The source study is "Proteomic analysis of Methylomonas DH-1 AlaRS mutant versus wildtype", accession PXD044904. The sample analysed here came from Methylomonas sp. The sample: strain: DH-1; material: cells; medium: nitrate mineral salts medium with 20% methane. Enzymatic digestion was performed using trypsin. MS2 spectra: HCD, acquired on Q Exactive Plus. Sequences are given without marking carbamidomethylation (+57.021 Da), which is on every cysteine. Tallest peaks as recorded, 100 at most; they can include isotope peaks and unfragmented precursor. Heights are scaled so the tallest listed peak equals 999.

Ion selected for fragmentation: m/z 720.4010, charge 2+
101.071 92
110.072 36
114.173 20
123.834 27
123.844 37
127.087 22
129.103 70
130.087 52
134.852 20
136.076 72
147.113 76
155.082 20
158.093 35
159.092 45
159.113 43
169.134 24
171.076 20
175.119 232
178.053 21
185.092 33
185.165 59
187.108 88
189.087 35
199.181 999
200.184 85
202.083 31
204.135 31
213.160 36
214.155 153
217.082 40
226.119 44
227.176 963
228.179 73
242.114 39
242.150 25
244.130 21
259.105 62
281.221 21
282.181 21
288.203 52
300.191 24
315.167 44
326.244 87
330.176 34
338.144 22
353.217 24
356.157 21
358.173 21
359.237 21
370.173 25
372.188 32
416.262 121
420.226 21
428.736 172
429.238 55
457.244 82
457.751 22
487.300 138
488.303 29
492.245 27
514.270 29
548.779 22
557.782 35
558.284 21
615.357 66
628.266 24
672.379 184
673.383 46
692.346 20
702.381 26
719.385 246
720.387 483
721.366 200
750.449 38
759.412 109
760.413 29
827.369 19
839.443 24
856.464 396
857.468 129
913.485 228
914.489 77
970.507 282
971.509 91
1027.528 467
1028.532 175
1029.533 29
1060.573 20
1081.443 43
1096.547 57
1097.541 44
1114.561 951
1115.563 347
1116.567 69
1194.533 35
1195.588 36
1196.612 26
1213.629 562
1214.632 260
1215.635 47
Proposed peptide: IIVSGGGPSGQAGAIR
Confidence: 0.65
Other candidates: ILVSGGGPSGQAGAIR (0.30)
I/L variants: identical fragment masses.
Interpreted peaks (best match):
y1 175.119
y2 288.203
y3 359.237
y4 416.262
y5 487.300
y6 615.357
y7 672.379
y8 759.412
y9 856.464
y9++ 428.736
y10 913.485
y10++ 457.244
y11 970.507
y12 1027.528
y12++ 514.270
y13 1114.561
y13++ 557.782
y14 1213.629
b2 227.176
b3 326.244
y1-NH3 158.093
y9-NH3 839.443
y9-NH3++ 420.226
y13-H2O 1096.547
y13-H2O++ 548.779
y14-NH3 1196.612
a2 199.181
GP-CO internal 127.087
GP internal 155.082
VS-CO internal 159.113
PS internal 185.092
IV-CO internal 185.165
VS internal 187.108
SGG internal 202.083
IV internal 213.160
VSG-H2O internal 226.119
GPS internal 242.114
GAI internal 242.150
VSG internal 244.130
SGGG internal 259.105
IVS-H2O internal 282.181
IVS internal 300.191
PSGQ internal 370.173
imm Q 101.071
a2 iso1 200.184
b2 iso1 228.179
y9++ iso1 429.238
y5 iso1 488.303
y13++ iso1 558.284
y7 iso1 673.383
y8 iso1 760.413
y9 iso1 857.468
y10 iso1 914.489
y11 iso1 971.509
y12 iso1 1028.532
y12 iso2 1029.533
y13-H2O iso1 1097.541
y13 iso1 1115.563
y13 iso2 1116.567
y14 iso1 1214.632
y14 iso2 1215.635